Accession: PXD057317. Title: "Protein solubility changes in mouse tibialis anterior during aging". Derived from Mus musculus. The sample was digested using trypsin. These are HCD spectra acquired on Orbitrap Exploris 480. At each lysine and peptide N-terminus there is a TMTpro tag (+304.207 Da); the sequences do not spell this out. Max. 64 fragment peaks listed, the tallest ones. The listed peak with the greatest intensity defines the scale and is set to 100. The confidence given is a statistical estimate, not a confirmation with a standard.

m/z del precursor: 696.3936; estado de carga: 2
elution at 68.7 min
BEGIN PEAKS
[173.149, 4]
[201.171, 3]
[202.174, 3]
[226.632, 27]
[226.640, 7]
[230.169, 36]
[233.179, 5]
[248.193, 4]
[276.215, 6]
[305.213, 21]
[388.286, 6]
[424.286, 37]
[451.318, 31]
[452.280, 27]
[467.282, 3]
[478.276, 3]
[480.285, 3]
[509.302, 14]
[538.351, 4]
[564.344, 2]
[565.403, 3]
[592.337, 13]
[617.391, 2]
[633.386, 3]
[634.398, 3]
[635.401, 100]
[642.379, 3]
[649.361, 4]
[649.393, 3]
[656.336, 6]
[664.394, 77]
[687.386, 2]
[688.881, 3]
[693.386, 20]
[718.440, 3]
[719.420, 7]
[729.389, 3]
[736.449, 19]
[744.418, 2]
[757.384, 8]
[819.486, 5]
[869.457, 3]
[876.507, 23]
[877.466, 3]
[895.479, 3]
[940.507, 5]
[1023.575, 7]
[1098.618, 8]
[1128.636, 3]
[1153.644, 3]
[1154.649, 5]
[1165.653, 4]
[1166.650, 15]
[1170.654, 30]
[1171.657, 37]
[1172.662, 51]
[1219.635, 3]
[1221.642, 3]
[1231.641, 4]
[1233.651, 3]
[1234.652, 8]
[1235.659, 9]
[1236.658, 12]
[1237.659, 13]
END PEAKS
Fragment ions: 305.21 [tag ion], 424.29 [a1], 451.32 [y1], 452.28 [b1], 509.30 [b2], 538.35 [y2], 592.34 [b3-CH4SO], 617.39 [y3-H2O], 635.40 [y3], 656.34 [b3], 664.39 [parent-CH4SO^2], 687.39 [parent-H2O^2], 693.39 [b4-CH4SO], 718.44 [y4-H2O], 719.42 [y4-NH3], 729.39 [a4], 736.45 [y4], 757.38 [b4], 819.49 [y5-CH4SO], 876.51 [y6-CH4SO], 877.47 [b6-CH4SO], 940.51 [y6]
Candidates:
#1 FGM(ox)TPSK, very strong
Modified residues: oxidation on M3 | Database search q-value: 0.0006 | Source protein: Transitional endoplasmic reticulum ATPase (Vcp, Q01853) | Residues: 506-512 | Organism: Mus musculus | Observed mass: 1390.773 Da